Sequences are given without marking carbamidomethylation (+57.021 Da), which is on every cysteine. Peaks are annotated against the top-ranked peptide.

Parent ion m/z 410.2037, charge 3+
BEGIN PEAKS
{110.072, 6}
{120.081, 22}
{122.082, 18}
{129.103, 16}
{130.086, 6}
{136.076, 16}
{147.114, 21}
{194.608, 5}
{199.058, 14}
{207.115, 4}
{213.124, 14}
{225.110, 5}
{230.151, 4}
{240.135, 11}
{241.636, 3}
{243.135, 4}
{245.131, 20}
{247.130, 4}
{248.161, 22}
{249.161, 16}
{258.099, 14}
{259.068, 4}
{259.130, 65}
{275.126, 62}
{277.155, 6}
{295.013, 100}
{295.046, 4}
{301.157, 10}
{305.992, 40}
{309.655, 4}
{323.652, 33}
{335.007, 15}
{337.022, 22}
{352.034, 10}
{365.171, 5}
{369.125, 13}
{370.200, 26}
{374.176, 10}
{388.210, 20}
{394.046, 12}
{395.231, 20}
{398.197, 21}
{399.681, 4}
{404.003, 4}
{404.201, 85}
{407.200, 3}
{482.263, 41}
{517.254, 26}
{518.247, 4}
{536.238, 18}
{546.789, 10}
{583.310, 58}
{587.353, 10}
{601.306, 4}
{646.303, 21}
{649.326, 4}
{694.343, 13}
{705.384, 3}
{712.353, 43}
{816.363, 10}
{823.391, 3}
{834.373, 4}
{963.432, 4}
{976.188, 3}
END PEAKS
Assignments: 110.072 -> Imm-H, 120.081 -> Imm-F, 129.103 -> y1-18, 130.086 -> y1-17, 147.114 -> y1, 194.608 -> b3^2+, 230.151 -> y2-18, 241.636 -> y4^2+, 243.135 -> int. LQ(deam), 247.130 -> a2, 248.161 -> y2, 259.130 -> b4^2+, 275.126 -> b2, 323.652 -> b5^2+, 365.171 -> b6-18^2+, 370.200 -> b3-18, 374.176 -> b6^2+, 388.210 -> b3, 395.231 -> y3, 404.201 -> parent-18^3+, 482.263 -> y4, 517.254 -> b4, 583.310 -> y5, 646.303 -> b5, 694.343 -> y6-18, 712.353 -> y6, 816.363 -> b7-18, 823.391 -> y7-18, 834.373 -> b7, 963.432 -> b8-18
Top hit: HHLQ(deam)ETSFTK [99%]
Modified residues: deamidation on Q4
Molecular formula: C54H81N15O18
Theoretical neutral mass: 1227.5884 Da
Mass error: +0.7 ppm
Intensity explained: 59%
Bond coverage: 8 of 9

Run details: Species: Homo sapiens. MS/MS fragmentation: HCD.